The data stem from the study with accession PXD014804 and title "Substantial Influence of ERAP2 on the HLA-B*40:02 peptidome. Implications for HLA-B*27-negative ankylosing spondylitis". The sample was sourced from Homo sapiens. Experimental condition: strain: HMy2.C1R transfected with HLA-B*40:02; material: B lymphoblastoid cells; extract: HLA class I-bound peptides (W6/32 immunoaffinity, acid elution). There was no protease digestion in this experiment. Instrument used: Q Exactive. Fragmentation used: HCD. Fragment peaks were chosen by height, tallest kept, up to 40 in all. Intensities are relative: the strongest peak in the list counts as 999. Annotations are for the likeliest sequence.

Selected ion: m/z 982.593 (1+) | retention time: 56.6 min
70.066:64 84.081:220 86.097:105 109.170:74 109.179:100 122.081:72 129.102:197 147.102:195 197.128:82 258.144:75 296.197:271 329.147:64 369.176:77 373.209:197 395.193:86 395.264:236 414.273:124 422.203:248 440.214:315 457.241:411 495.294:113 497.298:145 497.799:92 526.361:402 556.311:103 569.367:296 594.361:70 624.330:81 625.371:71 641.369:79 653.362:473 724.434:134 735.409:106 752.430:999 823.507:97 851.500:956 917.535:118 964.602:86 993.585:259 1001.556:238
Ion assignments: y5 526.361 | b2 258.144 | b4 457.241 | b6 653.362 | b7 752.430 | b8 851.500 | b4-17 440.214 | b7-17 735.409 | a6 625.371 | a7 724.434 | a8 823.507 | int PV 197.128 | int PVV 296.197 | int EAQ 329.147 | int PVVV 395.264 | imm P 70.066 | imm K-17 84.081 | imm L/I 86.097
ID: KEAQPVVVI, very high
Formula: C45H79N11O13
Explained intensity: 62%
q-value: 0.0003
Stretches of unproven order: K1-E2, A3-Q4, P5-V6